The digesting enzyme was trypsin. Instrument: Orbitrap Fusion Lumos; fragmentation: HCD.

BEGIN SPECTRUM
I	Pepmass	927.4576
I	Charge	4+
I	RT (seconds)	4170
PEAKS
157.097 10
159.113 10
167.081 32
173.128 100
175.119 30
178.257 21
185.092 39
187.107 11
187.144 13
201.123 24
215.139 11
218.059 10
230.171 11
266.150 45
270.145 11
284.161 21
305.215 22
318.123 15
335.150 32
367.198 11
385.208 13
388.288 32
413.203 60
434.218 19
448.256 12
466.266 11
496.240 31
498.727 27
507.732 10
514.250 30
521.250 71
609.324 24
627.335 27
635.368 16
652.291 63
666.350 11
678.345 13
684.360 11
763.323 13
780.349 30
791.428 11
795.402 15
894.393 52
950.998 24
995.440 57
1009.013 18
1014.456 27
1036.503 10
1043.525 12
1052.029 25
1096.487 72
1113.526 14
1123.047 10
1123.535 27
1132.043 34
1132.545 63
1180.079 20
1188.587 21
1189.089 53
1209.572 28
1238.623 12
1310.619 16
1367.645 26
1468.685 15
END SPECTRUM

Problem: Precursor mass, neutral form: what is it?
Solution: Result 3705.801 Da; calc: (m/z − 1.00728) × 4.

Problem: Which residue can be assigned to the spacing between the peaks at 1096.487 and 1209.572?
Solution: With a residue mass of 113.084, leucine or isoleucine (L/I) matches the gap of 113.085.

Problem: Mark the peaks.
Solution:
| m/z | ion |
|---|---|
| 175.119 | y1 |
| 335.150 | y2 |
| 434.218 | y3 |
| 521.250 | y4 |
| 652.291 | y5 |
| 780.349 | y6 |
| 894.393 | y7 |
| 995.440 | y8 |
| 1096.487 | y9 |
| 1209.572 | y10 |
| 1310.619 | y11 |
| 1367.645 | y12 |
| 1468.685 | y13 |
| 950.998 | y14++ |
| 1052.029 | y16++ |
| 1132.043 | y17++ |
| 1188.587 | y18++ |
| 201.123 | b2 |
| 385.208 | b4 |
| 318.123 | y2-NH3 |
| 763.323 | y6-NH3 |
| 1043.525 | y16-NH3++ |
| 1123.047 | y17-H2O++ |
| 1123.535 | y17-NH3++ |
| 1180.079 | y18-NH3++ |
| 367.198 | b4-H2O |
| 466.266 | b5-H2O |
| 173.128 | a2 |
| 157.097 | internal PS-CO |
| 159.113 | internal SV-CO |
| 167.081 | internal PS-H2O |
| 185.092 | internal PS |
| 187.107 | internal SV |
| 187.144 | internal TL-CO |
| 215.139 | internal TL |
| 218.059 | internal GC[+57.0215] |
| 266.150 | internal PSV-H2O |
| 284.161 | internal PSV |
| 413.203 | internal PSVE |
| 514.250 | internal PSVET |
| 627.335 | internal PSVETL |
| 635.368 | internal SDK[+304.2071] |
| 795.402 | internal C[+57.0215]SDK[+304.2071] |
| 305.215 | cleaved tag |
| 1132.545 | y17++ 13C |
| 1189.089 | y18++ 13C |

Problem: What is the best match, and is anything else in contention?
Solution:
1) SLPSVETLGC[+57.0215]TSVIC[+57.0215]SDK[+304.2071]TGTLTTNQMSVC[+57.0215]R [secure]

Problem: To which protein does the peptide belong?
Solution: Sarcoplasmic/endoplasmic reticulum calcium ATPase 2 (Atp2a2, O55143), residues 335 to 365; number of other genes with the same peptide: 1.

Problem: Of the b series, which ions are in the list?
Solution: b2 and b4.

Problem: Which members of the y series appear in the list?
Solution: y1, y2, y3, y4, y5, y6, y7, y8, y9, y10, y11, y12, y13, y14, y16, y17 and y18.